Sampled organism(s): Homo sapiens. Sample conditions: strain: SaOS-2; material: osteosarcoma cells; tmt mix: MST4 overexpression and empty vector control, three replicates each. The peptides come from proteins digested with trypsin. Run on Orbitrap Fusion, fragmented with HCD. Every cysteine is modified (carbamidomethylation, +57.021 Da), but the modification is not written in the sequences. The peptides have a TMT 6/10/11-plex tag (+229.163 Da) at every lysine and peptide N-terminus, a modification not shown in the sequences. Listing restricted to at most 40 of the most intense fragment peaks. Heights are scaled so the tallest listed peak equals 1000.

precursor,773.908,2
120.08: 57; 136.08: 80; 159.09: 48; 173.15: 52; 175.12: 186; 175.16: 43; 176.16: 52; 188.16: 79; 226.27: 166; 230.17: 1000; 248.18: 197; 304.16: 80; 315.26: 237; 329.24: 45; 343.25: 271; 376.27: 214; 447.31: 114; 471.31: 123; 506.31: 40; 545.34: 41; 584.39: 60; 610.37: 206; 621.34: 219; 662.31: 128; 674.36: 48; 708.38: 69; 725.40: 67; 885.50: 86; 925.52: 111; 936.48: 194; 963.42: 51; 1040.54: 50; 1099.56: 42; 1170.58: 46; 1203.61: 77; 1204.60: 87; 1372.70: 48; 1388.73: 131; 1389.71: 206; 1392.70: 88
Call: LQIWDTAGQ[Deamidated]ER (high); alternatively IQIWDTAGQ[Deamidated]ER (very low)
Leucine and isoleucine cannot be told apart here.
PTMs: deamidation on Q9; Elemental formula: C65[13C]4H108N17[15N]O22; Theoretical neutral mass: 1545.7990 Da; Intensity explained: 45%; Backbone bonds with an ion: 6 of 10; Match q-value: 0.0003; Order not fixed by the main ion series: W4-D5, T6-Q9
What each peak is for the leading candidate: [(159.09, "immonium W"), (175.12, "y1"), (230.17, "intact tag"), (304.16, "y2"), (315.26, "a1"), (343.25, "b1"), (471.31, "b2"), (584.39, "b3"), (662.31, "y6"), (885.50, "b5"), (963.42, "y8"), (1372.70, "b10")]